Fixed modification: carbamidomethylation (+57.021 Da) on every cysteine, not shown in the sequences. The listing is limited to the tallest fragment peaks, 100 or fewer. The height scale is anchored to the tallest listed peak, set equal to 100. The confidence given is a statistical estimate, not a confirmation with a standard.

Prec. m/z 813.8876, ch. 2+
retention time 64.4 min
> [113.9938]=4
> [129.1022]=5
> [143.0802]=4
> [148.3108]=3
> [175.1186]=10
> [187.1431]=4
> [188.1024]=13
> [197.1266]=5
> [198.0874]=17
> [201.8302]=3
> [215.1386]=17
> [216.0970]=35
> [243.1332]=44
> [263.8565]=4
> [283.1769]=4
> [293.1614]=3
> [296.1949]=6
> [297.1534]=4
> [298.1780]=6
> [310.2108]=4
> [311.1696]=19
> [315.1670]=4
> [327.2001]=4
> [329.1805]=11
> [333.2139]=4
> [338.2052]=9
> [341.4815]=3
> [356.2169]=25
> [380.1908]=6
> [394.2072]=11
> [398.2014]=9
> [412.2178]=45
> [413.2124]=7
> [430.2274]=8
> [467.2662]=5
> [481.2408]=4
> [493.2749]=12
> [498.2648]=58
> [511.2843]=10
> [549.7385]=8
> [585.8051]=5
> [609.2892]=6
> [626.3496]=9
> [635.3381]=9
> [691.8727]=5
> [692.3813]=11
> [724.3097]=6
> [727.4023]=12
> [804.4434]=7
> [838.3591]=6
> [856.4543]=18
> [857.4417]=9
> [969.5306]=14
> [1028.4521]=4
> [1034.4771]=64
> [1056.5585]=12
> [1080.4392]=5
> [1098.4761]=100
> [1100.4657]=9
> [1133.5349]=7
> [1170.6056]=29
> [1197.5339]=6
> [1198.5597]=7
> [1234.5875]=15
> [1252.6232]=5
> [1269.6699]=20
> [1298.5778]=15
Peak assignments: y3 +SVK = 333.21 | y5 +M[Oxidation]E = 609.29 | y6 +D = 724.31 | y7 +N = 838.36 | y9 +PY = 1098.48 | y9^2 = 549.74 | y10 +V = 1197.53 | y11 +T = 1298.58 | b2 +NT = 216.10 | b3 +I = 329.18 | b4 +T = 430.23 | b6 +VP = 626.35 | y1-H2O = 129.10 | y9-CH4SO = 1034.48 | y10-CH4SO = 1133.53 | y11-CH4SO = 1234.59 | b2-H2O = 198.09 | b3-H2O = 311.17 | b4-H2O = 412.22 | b5-H2O = 511.28 | a2 = 188.10
Proposed sequence: NTITVPYNDM[Oxidation]ESVK, 99%
Chemical formula: C69H111N17O26S
Intensity explained: 47%
Cleavages seen: 9 of 13
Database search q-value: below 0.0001
From protein: Glutamate-1-semialdehyde 2,1-aminomutase (hemL, A0ABM5LZJ0)
Location: 178-191
Order not fixed by the main ion series: N1-T2, M10-E11, S12-K14
Likely interfering peptide: ELIVNSIETKPPER, charge 2, m/z 812.95; its peaks: y1 = 175.12 | b2 = 243.13 | b3 = 356.22 | y4 = 498.26 | y6 = 727.40 | y7 = 856.45 | y8 = 969.53 | y9 = 1056.56 | y10 = 1170.61 | y11 = 1269.67

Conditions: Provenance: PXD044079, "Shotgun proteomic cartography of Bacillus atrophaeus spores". The sample derives from Bacillus atrophaeus ATCC 9372. Digestion protease: trypsin. Instrument used: Q Exactive HF.